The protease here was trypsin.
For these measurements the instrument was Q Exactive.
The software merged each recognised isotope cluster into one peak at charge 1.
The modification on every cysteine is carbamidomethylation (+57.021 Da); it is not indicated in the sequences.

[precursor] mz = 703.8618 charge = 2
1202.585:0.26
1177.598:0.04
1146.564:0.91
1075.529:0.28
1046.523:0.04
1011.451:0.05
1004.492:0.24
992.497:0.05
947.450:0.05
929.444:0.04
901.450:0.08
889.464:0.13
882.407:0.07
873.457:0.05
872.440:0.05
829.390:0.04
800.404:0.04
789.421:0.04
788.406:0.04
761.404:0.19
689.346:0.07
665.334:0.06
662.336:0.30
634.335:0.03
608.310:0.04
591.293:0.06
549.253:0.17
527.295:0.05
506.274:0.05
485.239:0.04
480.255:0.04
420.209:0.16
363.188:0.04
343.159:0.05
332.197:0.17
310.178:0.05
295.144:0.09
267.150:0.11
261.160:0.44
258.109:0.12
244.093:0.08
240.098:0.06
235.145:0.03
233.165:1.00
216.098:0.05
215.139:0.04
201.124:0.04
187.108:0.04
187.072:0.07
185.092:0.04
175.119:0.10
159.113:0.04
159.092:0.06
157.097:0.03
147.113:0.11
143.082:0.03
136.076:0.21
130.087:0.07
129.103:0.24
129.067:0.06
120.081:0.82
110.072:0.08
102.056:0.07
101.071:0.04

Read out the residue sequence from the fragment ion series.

The precursor sits at m/z 703.8618 with charge 2+, so the neutral mass is 1405.709 Da.

The y series goes from the C-terminus, and its starting value is water plus a proton (19.018):
y1 147.113: +128.095 = K
y3 363.188: +216.075 = a gap that may be D + T, or E + S (this step gives no order)
y4 420.209: +57.021 = G
y5 549.253: +129.044 = E
y6 662.336: +113.083 = L/I
y7 761.404: +99.068 = V
y8 889.464: +128.060 = Q
y9 1004.492: +115.028 = D
y10 1075.529: +71.037 = A
y11 1146.564: +71.035 = A
MH+ exceeds the last y ion by 260.15, corresponding to a gap that may be F + L/I (this step gives no order)

Stepping through the b ions from the N-terminus, beginning from a proton (1.007):
b2 261.160: +260.153 = a gap that may be F + L/I (this step gives no order)
b3 332.197: +71.037 = A

Sequence with mass gaps: [260.153]AADQVLEG[216.075]K. L is written for L/I.

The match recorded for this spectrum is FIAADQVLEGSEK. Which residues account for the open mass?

FI accounts for the 260.153 gap (calc. 260.152).
SE accounts for the 216.075 gap (calc. 216.075).
The peptide's calculated mass is 1405.709 Da.

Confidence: 0.99
Peaks accounted for: y1 = 147.113, y3 = 363.188, y4 = 420.209, y5 = 549.253, y6 = 662.336, y7 = 761.404, y8 = 889.464, y9 = 1004.492, y10 = 1075.529, y11 = 1146.564, b2 = 261.160, b3 = 332.197, y1-H2O = 129.103, y1-NH3 = 130.087, y8-NH3 = 872.440, a2 = 233.165, AA internal = 143.082, AD internal = 187.072, DQ-CO internal = 216.098, DQ internal = 244.093, AAD internal = 258.109, imm Q = 101.071, imm E = 102.056, imm F = 120.081